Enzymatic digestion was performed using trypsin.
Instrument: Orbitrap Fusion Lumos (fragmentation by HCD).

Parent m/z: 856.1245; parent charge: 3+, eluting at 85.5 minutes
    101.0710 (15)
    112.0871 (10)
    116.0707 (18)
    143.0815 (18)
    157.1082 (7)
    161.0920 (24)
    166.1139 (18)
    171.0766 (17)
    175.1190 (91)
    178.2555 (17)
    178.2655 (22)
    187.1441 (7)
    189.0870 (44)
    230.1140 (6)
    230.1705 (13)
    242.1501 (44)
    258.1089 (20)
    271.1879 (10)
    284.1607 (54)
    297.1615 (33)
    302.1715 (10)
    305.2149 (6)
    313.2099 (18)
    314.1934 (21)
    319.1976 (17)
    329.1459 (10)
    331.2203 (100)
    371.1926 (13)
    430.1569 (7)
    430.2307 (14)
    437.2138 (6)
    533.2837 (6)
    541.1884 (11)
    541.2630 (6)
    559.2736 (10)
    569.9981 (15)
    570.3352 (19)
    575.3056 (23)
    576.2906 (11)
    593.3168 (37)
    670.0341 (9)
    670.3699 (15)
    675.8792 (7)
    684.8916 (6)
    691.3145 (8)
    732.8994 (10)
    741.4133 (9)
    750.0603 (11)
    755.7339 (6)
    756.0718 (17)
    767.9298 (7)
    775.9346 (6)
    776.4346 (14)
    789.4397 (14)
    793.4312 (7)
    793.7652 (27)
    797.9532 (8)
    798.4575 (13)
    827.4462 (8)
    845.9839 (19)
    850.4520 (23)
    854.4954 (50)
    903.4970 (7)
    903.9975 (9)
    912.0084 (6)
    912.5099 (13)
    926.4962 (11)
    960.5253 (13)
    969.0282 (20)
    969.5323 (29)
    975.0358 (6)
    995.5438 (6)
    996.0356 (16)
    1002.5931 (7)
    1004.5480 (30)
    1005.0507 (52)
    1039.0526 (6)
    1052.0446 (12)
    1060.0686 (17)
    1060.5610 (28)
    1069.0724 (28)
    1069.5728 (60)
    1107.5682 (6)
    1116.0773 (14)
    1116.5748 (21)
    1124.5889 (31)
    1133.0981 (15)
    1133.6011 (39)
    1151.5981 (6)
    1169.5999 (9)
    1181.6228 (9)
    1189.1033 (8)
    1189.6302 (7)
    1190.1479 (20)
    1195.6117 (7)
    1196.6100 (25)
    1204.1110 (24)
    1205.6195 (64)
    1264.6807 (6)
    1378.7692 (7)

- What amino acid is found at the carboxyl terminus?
  That is arginine (R).

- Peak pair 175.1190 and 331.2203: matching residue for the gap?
  Subtraction gives 156.1013, which matches the residue mass of arginine (R) (156.1011).

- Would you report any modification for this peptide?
  Yes (a TMTpro tag on K14).

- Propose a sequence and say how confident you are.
  STLQEANDILNNLK(tmtpro)DFDRR (confidence 0.99)

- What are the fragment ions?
    175.1190 y1
  331.2203 y2
  166.1139 y2++
  593.3168 y4
  297.1615 y4++
  741.4133 y9++
  797.9532 y10++
  854.4954 y11++
  912.0084 y12++
  969.0282 y13++
  1004.5480 y14++
  1069.0724 y15++
  1133.0981 y16++
  755.7339 y16+++
  793.4312 y17+++
  189.0870 b2
  302.1715 b3
  430.2307 b4
  559.2736 b5
  157.1082 y1-H2O
  313.2099 y2-H2O
  314.1934 y2-NH3
  575.3056 y4-H2O
  576.2906 y4-NH3
  691.3145 y5-NH3
  675.8792 y8-NH3++
  732.8994 y9-NH3++
  789.4397 y10-NH3++
  845.9839 y11-NH3++
  903.4970 y12-NH3++
  960.5253 y13-NH3++
  995.5438 y14-H2O++
  996.0356 y14-NH3++
  1060.0686 y15-H2O++
  1060.5610 y15-NH3++
  1124.5889 y16-NH3++
  171.0766 b2-H2O
  284.1607 b3-H2O
  541.2630 b5-H2O
  161.0920 a2
  850.4520 p-NH3+++
  230.1140 internal QE-CO
  242.1501 internal LQ
  258.1089 internal QE
  329.1459 internal QEA
  371.1926 internal LQE
  430.1569 internal EAND
  101.0710 immonium Q
  112.0871 immonium R-NH3
  305.2149 whole tag
  798.4575 y10++ M+1
  903.9975 y12-NH3++ M+1
  912.5099 y12++ M+1
  969.5323 y13++ M+1
  1005.0507 y14++ M+1
  1069.5728 y15++ M+1
  1133.6011 y16++ M+1